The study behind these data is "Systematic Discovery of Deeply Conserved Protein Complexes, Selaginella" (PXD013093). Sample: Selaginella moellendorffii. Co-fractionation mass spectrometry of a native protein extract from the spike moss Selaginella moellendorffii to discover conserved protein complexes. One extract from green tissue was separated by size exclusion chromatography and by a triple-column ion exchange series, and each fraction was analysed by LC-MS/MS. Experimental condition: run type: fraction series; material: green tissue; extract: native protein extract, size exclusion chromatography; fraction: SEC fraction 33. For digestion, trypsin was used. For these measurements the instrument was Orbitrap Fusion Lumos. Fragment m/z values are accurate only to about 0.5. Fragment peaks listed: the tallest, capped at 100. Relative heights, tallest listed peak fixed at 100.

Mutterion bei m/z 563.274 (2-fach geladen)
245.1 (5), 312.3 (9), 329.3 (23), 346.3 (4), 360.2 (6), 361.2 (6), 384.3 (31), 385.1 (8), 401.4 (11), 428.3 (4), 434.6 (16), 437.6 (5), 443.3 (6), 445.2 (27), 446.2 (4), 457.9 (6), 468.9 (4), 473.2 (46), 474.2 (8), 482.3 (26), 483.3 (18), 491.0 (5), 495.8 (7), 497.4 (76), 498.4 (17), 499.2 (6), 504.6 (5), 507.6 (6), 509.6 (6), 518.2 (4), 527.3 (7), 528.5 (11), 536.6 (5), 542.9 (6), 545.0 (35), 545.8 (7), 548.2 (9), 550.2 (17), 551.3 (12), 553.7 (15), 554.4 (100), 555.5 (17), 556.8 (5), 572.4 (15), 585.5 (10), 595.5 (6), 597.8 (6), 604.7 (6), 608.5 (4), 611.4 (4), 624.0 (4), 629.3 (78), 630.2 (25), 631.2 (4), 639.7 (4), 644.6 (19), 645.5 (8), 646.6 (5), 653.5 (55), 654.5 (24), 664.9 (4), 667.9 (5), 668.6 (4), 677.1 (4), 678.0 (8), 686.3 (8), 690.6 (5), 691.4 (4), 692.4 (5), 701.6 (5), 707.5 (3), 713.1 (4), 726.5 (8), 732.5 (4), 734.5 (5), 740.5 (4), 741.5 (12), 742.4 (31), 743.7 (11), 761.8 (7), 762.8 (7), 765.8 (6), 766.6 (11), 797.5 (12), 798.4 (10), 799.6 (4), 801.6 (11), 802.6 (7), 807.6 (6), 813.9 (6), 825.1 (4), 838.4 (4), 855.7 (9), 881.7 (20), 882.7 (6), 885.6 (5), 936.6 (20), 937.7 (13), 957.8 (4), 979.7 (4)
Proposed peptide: DEDIVGIIHD [confident, 99%]
Bonds covered: 7 of 9
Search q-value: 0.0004
Source protein: 10 kDa chaperonin (SELMODRAFT_74469, D8QN84)
Position in protein: 96-105
Measured neutral mass: 1124.533 Da
Order not fixed by the main ion series: D1-E2, H9-D10
Assigned peaks:
629.3: b6
497.4: y4
653.5: y6
473.2: b4
384.3: y3
742.4: b7
445.2: a4
630.2: b6 isotope
654.5: y6 isotope
881.7: y8
498.4: y4 isotope
572.4: b5
766.6: y7
855.7: b8
474.2: b4 isotope
882.7: y8 isotope
360.2: b3
245.1: b2
611.4: b6-H2O